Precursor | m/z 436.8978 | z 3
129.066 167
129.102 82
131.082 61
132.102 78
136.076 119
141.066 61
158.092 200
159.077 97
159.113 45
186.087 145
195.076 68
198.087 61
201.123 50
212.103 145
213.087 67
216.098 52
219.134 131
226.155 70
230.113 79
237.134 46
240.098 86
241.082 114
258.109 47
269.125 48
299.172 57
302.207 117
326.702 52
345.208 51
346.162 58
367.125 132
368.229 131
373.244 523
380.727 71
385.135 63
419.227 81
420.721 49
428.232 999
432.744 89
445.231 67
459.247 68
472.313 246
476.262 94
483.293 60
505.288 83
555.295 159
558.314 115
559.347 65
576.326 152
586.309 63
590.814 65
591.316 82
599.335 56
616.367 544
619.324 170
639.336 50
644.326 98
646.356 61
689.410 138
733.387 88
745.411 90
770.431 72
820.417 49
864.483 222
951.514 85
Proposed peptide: AGASASPKEKYSL (confident, 99%)
Mods: none
Formula: C57H93N15O20
Precursor mass error: -0.4 ppm
Matched intensity: 21%
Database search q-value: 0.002
Measured neutral mass: 1307.672 Da
Order not fixed by the main ion series: S4-A5, P7-K8, E9-Y11
Annotation: 129.066 = b2, 132.102 = y1, 136.076 = immonium Y, 201.123 = y2-H2O, 219.134 = y2, 269.125 = b4-H2O, 432.744 = y7²⁺, 476.262 = y8²⁺, 555.295 = y10²⁺, 590.814 = y11²⁺, 591.316 = y11²⁺+i, 619.324 = y12²⁺, 639.336 = y5, 864.483 = y7, 951.514 = y8
Looks chimeric with: NALAHHVL (2+), giving 186.087 = b2, 299.172 = b3, 368.229 = y3, 505.288 = y4, 576.326 = y5, 644.326 = b6, 689.410 = y6

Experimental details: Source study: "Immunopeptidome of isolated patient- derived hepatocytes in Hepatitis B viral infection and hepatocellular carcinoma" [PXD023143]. Sample: Homo sapiens. Sample details: extract: HLA-I bound peptides (immunoprecipitation). No protease was used to prepare these peptides. Fragmentation: HCD; instrument: Orbitrap Fusion Lumos.